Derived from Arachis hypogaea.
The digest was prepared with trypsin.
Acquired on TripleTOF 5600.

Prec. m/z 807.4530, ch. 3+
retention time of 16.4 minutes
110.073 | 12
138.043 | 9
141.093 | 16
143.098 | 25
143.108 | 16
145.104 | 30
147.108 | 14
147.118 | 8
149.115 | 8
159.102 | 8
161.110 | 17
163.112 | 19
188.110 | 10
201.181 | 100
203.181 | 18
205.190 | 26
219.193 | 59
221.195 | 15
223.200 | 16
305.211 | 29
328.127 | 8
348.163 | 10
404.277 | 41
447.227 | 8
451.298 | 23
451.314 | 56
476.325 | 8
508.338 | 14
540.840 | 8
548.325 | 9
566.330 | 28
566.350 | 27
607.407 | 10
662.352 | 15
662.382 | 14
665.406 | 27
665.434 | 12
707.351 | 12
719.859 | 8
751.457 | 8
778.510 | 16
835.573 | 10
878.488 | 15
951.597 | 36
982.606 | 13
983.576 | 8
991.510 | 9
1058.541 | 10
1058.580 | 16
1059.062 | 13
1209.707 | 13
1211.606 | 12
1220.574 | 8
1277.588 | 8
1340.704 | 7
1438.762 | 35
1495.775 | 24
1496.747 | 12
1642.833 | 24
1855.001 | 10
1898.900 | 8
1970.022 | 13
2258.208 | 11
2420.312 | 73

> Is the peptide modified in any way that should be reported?
Yes, specifically an iTRAQ 8-plex tag on the N-terminus, an iTRAQ 8-plex tag on K2 and an iTRAQ 8-plex tag on K14.

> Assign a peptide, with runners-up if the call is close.
[iTRAQ8plex]-VK[iTRAQ8plex]DEEGGDGFLVDK[iTRAQ8plex]
Probability correct: 99%
Close rivals: none found

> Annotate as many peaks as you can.
451.31 [y1], 566.35 [y2], 665.41 [y3], 778.51 [y4], 982.61 [y6], 1340.70 [y10], 404.28 [b1], 951.60 [b3], 1209.71 [b5], 662.38 [b7++], 1438.76 [b8], 1495.78 [b9], 1642.83 [b10], 878.49 [b11++], 1855.00 [b12], 1970.02 [b13], 548.33 [y2-H2O], 662.35 [y10-NH3++], 305.21 [whole tag]

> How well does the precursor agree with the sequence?
Theory gives m/z 807.4527; the error is then +0.4 ppm.